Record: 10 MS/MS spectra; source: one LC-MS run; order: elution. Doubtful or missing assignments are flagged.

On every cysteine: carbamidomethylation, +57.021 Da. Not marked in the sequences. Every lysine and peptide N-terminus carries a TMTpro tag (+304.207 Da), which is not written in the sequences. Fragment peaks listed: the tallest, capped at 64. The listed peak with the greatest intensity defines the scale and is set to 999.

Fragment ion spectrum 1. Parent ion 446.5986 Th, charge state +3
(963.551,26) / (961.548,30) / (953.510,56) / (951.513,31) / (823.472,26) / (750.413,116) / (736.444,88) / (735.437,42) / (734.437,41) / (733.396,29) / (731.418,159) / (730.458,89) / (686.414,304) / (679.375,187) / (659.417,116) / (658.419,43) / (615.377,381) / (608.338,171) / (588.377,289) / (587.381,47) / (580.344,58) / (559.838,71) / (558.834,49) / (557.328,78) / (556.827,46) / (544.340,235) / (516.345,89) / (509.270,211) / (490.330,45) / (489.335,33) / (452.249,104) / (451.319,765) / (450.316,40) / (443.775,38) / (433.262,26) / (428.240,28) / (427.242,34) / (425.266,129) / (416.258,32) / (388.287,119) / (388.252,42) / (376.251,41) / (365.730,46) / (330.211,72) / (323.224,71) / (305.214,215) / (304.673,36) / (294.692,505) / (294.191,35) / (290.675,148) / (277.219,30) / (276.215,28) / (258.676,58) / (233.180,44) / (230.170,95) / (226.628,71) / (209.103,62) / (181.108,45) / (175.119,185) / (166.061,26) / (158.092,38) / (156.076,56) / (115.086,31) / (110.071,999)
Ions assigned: 110.071 [immonium H]; 451.319 [y1]; 294.692 [y2++]; 615.377 [b4-CH4SO]; 686.414 [b5-CH4SO]; 588.377 [y2]; 544.340 [b3-CH4SO]; 305.214 [intact tag]; 509.270 [b2]; 679.375 [b4]; 608.338 [b3]; 425.266 [p-CH4SO+++]; 750.413 [b5]; 659.417 [y3]; 452.249 [b1]; 730.458 [y4]; 330.211 [y3++]; 209.103 [int. AH]; 580.344 [a3]; 365.730 [y4++]; 181.108 [int. AH-CO]; 443.775 [y6++]; 823.472 [b6-CH4SO]
Proposed sequence: M[+15.9949]GVAAHK
Match confidence: secure, 99%
Cleavages seen: 6 of 6; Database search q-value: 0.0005; From protein: Protein S100-A8 (S100A8, P05109); Order taken from the database: none

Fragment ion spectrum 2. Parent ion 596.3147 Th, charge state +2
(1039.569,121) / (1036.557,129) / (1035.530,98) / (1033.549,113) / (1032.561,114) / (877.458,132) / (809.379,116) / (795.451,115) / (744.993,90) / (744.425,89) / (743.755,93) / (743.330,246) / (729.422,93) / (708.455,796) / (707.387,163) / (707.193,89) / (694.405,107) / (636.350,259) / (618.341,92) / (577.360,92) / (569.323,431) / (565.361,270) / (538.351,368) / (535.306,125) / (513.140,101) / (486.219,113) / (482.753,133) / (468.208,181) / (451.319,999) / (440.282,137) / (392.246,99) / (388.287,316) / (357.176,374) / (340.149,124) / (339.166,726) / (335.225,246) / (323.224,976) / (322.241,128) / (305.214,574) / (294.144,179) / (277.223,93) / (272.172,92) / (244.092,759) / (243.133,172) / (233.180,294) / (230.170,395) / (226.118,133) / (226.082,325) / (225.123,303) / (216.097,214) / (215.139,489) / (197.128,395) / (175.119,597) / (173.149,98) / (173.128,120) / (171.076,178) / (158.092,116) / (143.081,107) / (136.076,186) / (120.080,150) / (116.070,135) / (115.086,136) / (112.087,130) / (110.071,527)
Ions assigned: nothing assigned
Proposed sequence: unknown

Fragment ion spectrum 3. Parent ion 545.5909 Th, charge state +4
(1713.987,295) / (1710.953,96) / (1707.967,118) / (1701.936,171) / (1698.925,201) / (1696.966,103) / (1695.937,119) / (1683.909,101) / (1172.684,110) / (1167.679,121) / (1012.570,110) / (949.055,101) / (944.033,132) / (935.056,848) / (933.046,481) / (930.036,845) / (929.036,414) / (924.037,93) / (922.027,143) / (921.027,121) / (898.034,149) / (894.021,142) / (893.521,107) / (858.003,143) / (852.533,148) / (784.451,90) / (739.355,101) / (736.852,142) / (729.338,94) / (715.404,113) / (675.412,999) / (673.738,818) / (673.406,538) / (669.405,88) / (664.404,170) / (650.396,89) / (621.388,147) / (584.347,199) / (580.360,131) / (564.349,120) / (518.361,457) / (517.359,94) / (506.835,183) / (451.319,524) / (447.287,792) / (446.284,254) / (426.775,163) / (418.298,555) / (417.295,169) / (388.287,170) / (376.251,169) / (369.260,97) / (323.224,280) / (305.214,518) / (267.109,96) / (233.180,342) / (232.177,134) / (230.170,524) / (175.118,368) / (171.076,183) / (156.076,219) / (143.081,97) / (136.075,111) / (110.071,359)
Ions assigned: 451.319 [y1]; 305.214 [intact tag]; 584.347 [b5++]; 506.835 [y3++]; 664.404 [y6++]; 426.775 [b2++]; 852.533 [b2]; 580.360 [y2]; 1167.679 [b5]; 564.349 [y4++]; 369.260 [b1++]
Proposed sequence: KDSLDKEK
Match confidence: probable, 90%
Cleavages seen: 6 of 7; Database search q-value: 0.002; From protein: Ceruloplasmin (CP, P00450); Order taken from the database: S3-L4

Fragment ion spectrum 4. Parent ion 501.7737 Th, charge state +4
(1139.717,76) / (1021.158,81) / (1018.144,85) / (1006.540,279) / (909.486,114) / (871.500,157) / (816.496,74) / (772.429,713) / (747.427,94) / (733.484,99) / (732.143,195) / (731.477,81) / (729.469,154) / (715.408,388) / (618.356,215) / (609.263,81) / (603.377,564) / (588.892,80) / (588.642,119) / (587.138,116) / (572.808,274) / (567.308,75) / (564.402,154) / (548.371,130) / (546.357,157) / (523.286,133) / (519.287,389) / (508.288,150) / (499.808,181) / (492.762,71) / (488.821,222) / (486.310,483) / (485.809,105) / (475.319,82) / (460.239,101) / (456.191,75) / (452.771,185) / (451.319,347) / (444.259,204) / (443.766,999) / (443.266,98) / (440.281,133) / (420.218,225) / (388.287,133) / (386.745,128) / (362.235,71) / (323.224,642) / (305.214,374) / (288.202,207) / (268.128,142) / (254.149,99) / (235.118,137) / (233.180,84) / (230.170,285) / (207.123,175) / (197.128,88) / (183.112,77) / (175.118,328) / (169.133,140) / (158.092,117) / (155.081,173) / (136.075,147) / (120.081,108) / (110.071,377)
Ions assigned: nothing assigned
Proposed sequence: none found

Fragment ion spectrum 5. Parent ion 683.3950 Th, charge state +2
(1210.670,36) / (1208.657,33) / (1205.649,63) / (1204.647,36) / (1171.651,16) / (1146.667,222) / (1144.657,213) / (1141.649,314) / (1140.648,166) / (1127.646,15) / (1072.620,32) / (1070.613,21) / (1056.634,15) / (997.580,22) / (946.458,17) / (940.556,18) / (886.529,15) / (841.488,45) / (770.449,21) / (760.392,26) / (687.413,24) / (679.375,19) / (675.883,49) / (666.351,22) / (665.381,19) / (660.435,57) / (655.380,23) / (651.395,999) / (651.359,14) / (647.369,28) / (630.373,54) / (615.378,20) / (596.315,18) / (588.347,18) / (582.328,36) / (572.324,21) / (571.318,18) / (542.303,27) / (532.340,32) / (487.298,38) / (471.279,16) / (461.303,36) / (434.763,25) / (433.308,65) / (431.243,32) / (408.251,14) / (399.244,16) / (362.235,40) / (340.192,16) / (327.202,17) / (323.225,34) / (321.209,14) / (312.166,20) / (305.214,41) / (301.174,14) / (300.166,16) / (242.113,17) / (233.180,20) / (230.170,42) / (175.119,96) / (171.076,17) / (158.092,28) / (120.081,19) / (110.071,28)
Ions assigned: 651.395 [p-CH4SO++]; 175.119 [y1]; 433.308 [a2]; 841.488 [y9-CH4SO]; 305.214 [intact tag]; 362.235 [b1]; 487.298 [y5]; 461.303 [b2]; 532.340 [b3]; 158.092 [y1-NH3]; 687.413 [y7]; 770.449 [y8-CH4SO]; 615.378 [b4-CH4SO]; 679.375 [b4]; 588.347 [y6]; 571.318 [y6-NH3]; 940.556 [y10-CH4SO]; 300.166 [y3-NH3]; 886.529 [b7-CH4SO]; 1056.634 [b9-CH4SO]
Proposed sequence: GVAM[+15.9949]VTAVAAR
Match confidence: probable, 90%
Cleavages seen: 7 of 10; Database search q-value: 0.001; From protein: Hexokinase-3 (HK3, P52790); Order taken from the database: A7-A10

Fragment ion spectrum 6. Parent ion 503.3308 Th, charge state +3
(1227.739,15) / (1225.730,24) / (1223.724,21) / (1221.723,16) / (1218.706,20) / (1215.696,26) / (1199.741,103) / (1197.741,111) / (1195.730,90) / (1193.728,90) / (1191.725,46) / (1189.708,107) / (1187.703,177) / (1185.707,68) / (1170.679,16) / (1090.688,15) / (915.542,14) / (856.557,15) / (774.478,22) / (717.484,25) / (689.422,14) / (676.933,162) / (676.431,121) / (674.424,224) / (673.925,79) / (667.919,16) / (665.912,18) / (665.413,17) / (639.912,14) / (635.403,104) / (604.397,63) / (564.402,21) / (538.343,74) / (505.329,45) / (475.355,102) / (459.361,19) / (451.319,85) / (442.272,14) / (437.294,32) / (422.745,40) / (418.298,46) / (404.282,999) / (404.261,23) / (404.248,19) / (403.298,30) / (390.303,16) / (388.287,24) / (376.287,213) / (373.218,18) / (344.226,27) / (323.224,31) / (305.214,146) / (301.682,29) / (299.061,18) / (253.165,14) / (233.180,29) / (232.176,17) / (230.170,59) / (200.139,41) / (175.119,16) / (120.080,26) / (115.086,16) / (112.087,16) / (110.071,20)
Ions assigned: 305.214 [intact tag]; 635.403 [y3]; 451.319 [y1]; 604.397 [b3]; 418.298 [b1]; 505.329 [b2]; 437.294 [b5++]; 717.484 [b4]; 774.478 [y4-NH3]; 390.303 [a1]; 112.087 [immonium R-NH3]; 856.557 [b5-NH3]; 1090.688 [y7]
Proposed sequence: ISVIRPSK
Match confidence: probable, 90%
Cleavages seen: 6 of 7; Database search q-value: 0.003; From protein: Complement factor B (CFB, P00751); Order taken from the database: P6-S7

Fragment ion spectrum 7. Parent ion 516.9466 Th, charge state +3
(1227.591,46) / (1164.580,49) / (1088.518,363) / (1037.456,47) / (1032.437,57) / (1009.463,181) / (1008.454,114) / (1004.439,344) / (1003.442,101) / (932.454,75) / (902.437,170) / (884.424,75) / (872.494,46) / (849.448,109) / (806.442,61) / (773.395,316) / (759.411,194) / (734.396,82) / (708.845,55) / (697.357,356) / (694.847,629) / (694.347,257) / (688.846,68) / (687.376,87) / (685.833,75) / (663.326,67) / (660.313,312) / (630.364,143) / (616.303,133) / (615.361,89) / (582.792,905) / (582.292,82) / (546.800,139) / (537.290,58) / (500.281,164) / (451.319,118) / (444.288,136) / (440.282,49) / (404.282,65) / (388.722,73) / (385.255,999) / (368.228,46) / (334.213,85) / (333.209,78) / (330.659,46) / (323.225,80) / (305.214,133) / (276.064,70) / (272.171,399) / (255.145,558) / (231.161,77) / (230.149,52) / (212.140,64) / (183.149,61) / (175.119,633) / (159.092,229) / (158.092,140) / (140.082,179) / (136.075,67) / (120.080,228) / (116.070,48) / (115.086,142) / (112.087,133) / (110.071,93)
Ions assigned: 385.255 [y3]; 582.792 [b6++]; 175.119 [y1]; 255.145 [y2-NH3]; 272.171 [y2]; 1088.518 [y8]; 773.395 [y6]; 660.313 [y5]; 159.092 [immonium W]; 759.411 [b3-NH3]; 902.437 [y7]; 500.281 [y4]; 630.364 [b2-NH3]; 158.092 [y1-NH3]; 112.087 [immonium R-NH3]; 305.214 [intact tag]; 231.161 [b1++]; 884.424 [y7-H2O]; 388.722 [b3++]; 276.064 [int. CD]; 1164.580 [b6]; 330.659 [y5++]; 368.228 [y3-NH3]; 872.494 [b4-NH3]
Proposed sequence: RWELCDIPR
Match confidence: secure, 99%
Cleavages seen: 8 of 8; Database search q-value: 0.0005; From protein: Plasminogen (PLG, P00747); Order taken from the database: none

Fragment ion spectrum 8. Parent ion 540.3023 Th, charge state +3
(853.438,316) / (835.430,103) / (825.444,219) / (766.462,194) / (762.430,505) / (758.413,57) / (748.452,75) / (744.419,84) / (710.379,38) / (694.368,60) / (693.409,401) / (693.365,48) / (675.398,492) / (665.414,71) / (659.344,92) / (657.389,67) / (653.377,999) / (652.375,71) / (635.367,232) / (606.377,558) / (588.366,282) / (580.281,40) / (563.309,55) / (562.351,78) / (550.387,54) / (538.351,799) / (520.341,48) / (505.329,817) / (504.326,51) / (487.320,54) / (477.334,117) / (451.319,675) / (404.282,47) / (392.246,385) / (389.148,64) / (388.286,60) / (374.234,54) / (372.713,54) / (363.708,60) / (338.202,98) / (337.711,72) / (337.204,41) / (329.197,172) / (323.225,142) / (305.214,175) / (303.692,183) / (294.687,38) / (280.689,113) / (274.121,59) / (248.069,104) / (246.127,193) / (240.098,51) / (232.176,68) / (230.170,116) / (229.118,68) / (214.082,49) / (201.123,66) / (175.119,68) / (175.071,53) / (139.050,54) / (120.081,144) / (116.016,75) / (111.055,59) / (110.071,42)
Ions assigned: 653.377 [y3]; 505.329 [b2]; 538.351 [y2]; 451.319 [y1]; 606.377 [b3]; 675.398 [b4-H2O]; 693.409 [b4]; 392.246 [b1]; 853.438 [b5]; 588.366 [b3-H2O]; 635.367 [y3-H2O]; 825.444 [a5]; 766.462 [y4]; 246.127 [int. CL-CO]; 305.214 [intact tag]; 477.334 [a2]; 248.069 [int. SC]; 835.430 [b5-H2O]; 748.452 [y4-H2O]; 665.414 [a4]; 229.118 [int. LD]; 201.123 [int. LD-CO]; 389.148 [int. CLD]; 274.121 [int. CL]; 487.320 [b2-H2O]; 520.341 [y2-H2O]
Proposed sequence: SLTSCLDSK
Match confidence: secure, 99%
Cleavages seen: 8 of 8; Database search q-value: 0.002; From protein: Apolipoprotein M (APOM, O95445); Order taken from the database: none

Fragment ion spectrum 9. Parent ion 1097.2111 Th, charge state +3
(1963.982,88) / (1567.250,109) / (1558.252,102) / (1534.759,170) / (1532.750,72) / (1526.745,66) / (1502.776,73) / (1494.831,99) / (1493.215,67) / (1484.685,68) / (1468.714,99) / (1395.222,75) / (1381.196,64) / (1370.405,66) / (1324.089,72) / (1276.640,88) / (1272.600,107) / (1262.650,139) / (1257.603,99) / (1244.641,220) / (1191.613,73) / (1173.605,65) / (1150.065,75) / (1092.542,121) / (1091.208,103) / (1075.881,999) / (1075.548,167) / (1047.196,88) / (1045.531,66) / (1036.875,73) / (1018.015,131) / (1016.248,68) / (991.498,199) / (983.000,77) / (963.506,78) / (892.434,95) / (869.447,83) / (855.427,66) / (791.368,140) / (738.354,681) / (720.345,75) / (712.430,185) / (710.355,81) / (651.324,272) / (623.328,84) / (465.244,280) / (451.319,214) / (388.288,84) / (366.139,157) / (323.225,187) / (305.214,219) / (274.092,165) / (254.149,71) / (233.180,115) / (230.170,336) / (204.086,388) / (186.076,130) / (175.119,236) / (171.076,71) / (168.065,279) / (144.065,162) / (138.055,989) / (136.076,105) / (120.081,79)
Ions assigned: 1075.881 [p-CH4SO+++]; 738.354 [b3]; 465.244 [b1]; 651.324 [b2]; 1244.641 [b9-H2O]; 305.214 [intact tag]; 451.319 [y1]; 991.498 [b6]; 712.430 [y3]; 1262.650 [b9]; 1092.542 [b7]; 1091.208 [p-H2O+++]; 1494.831 [y10]; 892.434 [b5]; 1276.640 [y20++]; 1963.982 [y14-CH4SO]; 623.328 [a2]; 710.355 [a3]; 120.081 [immonium F]; 963.506 [a6]; 720.345 [b3-H2O]; 1150.065 [y17++]; 1191.613 [b8]; 254.149 [int. PGV]; 1173.605 [b8-H2O]
Proposed sequence: CWSPGVTVAPEM[+15.9949]CPIRATEDFNK
Match confidence: secure, 99%
Cleavages seen: 11 of 22; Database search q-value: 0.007; From protein: Fibrillin-1 (FBN1, P35555); Order taken from the database: P4-G5, P10-C13, P14-D20, F21-N22

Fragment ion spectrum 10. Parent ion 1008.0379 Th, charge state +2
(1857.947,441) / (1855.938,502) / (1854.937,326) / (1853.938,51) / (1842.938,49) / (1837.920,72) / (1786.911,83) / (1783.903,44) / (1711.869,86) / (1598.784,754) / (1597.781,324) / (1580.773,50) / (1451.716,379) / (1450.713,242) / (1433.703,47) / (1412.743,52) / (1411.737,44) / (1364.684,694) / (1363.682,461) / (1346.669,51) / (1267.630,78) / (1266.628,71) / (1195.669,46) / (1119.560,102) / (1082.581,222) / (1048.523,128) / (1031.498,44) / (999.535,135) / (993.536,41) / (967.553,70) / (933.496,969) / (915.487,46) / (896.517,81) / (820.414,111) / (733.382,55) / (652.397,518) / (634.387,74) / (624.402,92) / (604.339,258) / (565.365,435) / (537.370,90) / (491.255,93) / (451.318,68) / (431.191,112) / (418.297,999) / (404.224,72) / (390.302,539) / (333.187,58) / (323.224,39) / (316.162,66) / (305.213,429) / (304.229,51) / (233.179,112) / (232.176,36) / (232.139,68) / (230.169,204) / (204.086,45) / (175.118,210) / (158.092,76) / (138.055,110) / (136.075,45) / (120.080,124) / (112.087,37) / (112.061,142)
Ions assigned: 418.297 [b1]; 933.496 [y9]; 1364.684 [y13 isotope]; 390.302 [a1]; 652.397 [b3]; 1363.682 [y13]; 565.365 [b2]; 305.213 [intact tag]; 1451.716 [y14 isotope]; 1597.781 [y15]; 604.339 [y6]; 1450.713 [y14]; 1082.581 [b7]; 175.118 [y1]; 1048.523 [y10]; 120.080 [immonium F]; 431.191 [int. PFAD]; 820.414 [y8]; 1119.560 [y11]; 491.255 [y5]; 624.402 [a3]; 537.370 [a2]; 896.517 [b5]; 1267.630 [y12 isotope]; 158.092 [y1-NH3]; 634.387 [b3-H2O]; 404.224 [y4]; 1266.628 [y12]; 967.553 [b6]; 232.139 [y2]; 316.162 [y3-NH3]; 333.187 [y3]; 733.382 [y7]; 1412.743 [b10 isotope]; 1195.669 [b8]; 915.487 [y9-H2O]; 1031.498 [y10-NH3]; 1411.737 [b10]; 112.087 [immonium R-NH3]
Proposed sequence: IFSPFADLSELSATGR
Match confidence: secure, 99%
Cleavages seen: 15 of 15; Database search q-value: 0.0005; From protein: Protein Z-dependent protease inhibitor (SERPINA10, Q9UK55); Order taken from the database: none

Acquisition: Sample species: Homo sapiens. The peptides come from proteins digested with trypsin. Instrument: Orbitrap Exploris 480, HCD.